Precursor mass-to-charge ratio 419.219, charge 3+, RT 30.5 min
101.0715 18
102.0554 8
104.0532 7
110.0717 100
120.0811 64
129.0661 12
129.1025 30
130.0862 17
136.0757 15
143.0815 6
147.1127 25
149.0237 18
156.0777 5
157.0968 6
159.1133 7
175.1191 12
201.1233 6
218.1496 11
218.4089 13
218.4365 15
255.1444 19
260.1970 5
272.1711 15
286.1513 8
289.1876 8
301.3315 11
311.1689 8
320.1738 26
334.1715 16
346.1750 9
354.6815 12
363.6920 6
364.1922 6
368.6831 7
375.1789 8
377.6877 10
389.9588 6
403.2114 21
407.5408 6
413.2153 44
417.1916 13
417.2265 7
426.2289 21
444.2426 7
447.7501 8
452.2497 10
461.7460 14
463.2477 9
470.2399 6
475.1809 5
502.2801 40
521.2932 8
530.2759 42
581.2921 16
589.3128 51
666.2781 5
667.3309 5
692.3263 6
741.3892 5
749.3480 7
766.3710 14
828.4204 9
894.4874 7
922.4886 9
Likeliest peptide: ERMIHSVMPR (confident)
PTMs: none
Elemental formula: C52H90N18O14S2
Calculated monoisotopic mass: 1254.6325 Da
Backbone bonds with an ion: 8 of 9
Source protein: Adenylate cyclase type 9 (Adcy9, P51830)
Position in protein: 331-340
Protein's organism: Mus musculus
Neutral mass: 1254.635 Da
Peak labels:
101.0715 18 ?
102.0554 8 a1
104.0532 7 immonium M
110.0717 100 immonium H
120.0811 64 ?
129.0661 12 ?
129.1025 30 ?
130.0862 17 ?
136.0757 15 ?
143.0815 6 ?
147.1127 25 ?
149.0237 18 ?
156.0777 5 ?
157.0968 6 ?
159.1133 7 ?
175.1191 12 y1
201.1233 6 ?
218.1496 11 ?
218.4089 13 ?
218.4365 15 ?
255.1444 19 y2-NH3
260.1970 5 ?
272.1711 15 y2
286.1513 8 b2
289.1876 8 ?
301.3315 11 ?
311.1689 8 ?
320.1738 26 ?
334.1715 16 b5^2
346.1750 9 ?
354.6815 12 y6-H2O^2
363.6920 6 y6^2
364.1922 6 ?
368.6831 7 b6-H2O^2
375.1789 8 ?
377.6877 10 b6^2
389.9588 6 ?
403.2114 21 y3
407.5408 6 ?
413.2153 44 precursor-H2O^3
417.1916 13 b3
417.2265 7 ?
426.2289 21 ?
444.2426 7 ?
447.7501 8 ?
452.2497 10 ?
461.7460 14 ?
463.2477 9 ?
470.2399 6 ?
475.1809 5 ?
502.2801 40 y4
521.2932 8 ?
530.2759 42 b4
581.2921 16 ?
589.3128 51 y5
666.2781 5 ?
667.3309 5 b5
692.3263 6 ?
741.3892 5 ?
749.3480 7 ?
766.3710 14 ?
828.4204 9 ?
894.4874 7 ?
922.4886 9 ?
Another precursor seems to contribute: VQRHVSSGAFPPSTNEHLK/5 at m/z 419.02, with 147.11 = y1 | 260.20 = y2 | 521.29 = b4 | 741.39 = y6 | 828.42 = y7 | 922.49 = b9

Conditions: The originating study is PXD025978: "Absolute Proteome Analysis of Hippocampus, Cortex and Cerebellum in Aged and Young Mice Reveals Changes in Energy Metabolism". The sample analysed here came from Mus musculus. Brain regions lysed in SDS; MED FASP digestion with LysC then trypsin without cysteine alkylation; LC-MS/MS on Q Exactive HF; MaxQuant analysis with total protein approach quantification. Experimental condition: strain: C57BL/10J; extract: SDS lysate, MED FASP LysC and trypsin digest. Digested with trypsin. Mass spectrometer: Q Exactive HF. Fragmentation method: HCD.